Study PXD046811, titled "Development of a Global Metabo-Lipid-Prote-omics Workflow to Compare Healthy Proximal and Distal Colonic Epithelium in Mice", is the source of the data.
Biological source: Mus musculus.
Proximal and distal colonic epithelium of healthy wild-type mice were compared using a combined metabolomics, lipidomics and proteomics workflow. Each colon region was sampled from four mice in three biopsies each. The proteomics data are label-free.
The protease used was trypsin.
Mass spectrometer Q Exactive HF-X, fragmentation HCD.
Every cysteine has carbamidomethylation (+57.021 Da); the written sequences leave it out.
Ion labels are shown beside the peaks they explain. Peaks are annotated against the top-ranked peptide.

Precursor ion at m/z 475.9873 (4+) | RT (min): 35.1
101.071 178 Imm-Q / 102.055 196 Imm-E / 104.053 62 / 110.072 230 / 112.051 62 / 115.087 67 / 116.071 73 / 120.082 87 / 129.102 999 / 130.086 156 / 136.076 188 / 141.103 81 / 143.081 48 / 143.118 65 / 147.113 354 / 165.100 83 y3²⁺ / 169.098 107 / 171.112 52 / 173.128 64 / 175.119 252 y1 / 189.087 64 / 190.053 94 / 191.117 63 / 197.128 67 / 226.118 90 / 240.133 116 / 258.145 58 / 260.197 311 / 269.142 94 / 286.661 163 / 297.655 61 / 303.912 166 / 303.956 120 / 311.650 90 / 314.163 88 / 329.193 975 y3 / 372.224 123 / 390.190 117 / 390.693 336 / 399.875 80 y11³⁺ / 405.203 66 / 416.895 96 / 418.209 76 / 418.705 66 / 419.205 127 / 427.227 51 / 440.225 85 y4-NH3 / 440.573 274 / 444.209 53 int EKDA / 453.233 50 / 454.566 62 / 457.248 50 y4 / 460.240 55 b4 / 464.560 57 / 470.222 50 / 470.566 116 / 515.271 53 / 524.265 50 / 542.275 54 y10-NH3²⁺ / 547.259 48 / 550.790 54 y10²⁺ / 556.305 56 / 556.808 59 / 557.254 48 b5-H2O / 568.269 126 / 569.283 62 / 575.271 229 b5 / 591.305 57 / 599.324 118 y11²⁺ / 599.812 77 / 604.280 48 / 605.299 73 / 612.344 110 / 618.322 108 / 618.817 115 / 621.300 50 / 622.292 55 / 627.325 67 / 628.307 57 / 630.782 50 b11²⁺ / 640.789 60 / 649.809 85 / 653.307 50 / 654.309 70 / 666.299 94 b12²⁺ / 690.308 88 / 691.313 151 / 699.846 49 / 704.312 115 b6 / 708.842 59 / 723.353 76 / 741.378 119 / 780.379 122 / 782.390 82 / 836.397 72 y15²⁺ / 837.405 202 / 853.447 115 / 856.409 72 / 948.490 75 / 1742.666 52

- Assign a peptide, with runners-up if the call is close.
  KTTEDEPSEKDALQPGR (confidence 99%)